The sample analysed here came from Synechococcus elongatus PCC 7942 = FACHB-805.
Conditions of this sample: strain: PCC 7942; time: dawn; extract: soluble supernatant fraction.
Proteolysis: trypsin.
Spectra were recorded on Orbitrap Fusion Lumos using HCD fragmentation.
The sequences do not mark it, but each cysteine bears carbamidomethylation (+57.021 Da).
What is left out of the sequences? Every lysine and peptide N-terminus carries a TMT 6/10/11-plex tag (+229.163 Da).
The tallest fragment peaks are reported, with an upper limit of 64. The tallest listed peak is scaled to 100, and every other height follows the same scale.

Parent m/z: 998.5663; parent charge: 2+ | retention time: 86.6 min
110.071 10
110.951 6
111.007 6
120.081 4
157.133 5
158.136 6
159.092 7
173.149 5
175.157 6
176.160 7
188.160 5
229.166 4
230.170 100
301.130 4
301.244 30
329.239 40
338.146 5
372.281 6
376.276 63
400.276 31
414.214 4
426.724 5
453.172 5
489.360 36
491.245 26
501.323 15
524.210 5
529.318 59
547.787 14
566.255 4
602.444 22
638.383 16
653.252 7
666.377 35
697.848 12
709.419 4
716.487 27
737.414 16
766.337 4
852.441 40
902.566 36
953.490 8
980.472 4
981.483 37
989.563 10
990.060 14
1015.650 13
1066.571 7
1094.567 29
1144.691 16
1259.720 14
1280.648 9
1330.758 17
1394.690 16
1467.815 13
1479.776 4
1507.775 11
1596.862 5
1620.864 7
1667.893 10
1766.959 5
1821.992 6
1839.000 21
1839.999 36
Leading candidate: VAEHADEIWNLLK (0.99)
Molecular formula: C86[13C]8H148N20[15N]2O25 | Calculated monoisotopic mass: 1995.1195 Da | Precursor error: -0.7 ppm | Intensity explained: 86% | Backbone bonds with an ion: 12 of 12 | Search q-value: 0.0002 | Protein: Ferredoxin--NADP reductase (Synpcc7942_0978, Q31PL1) | Position in protein: 340-352 | Protein's organism: Synechococcus elongatus | Observed mass: 1995.118 Da | Order taken from the database: none
Assigned peaks: H immonium = 110.071; W immonium = 159.092; cleaved tag = 230.170; internal WN = 301.130; a1 = 301.244; b1 = 329.239; internal AEH = 338.146; a2 = 372.281; y1 = 376.276; b2 = 400.276; internal IWN = 414.214; b6^2 = 426.724; internal EHAD = 453.172; y2 = 489.360; b7^2 = 491.245; a3 = 501.323; b3 = 529.318; b8^2 = 547.787; y3 = 602.444; a4 = 638.383; b4 = 666.377; b10^2 = 697.848; a5 = 709.419; y4 = 716.487; b5 = 737.414; b6 = 852.441; y5 = 902.566; a7 = 953.490; b7 = 981.483; precursor-18^2 = 989.563; precursor-17^2 = 990.060; y6 = 1015.650; a8 = 1066.571; b8 = 1094.567; y7 = 1144.691; y8 = 1259.720; b9 = 1280.648; y9 = 1330.758; b10 = 1394.690; y10 = 1467.815; a11 = 1479.776; b11 = 1507.775; y11 = 1596.862; b12 = 1620.864; y12 = 1667.893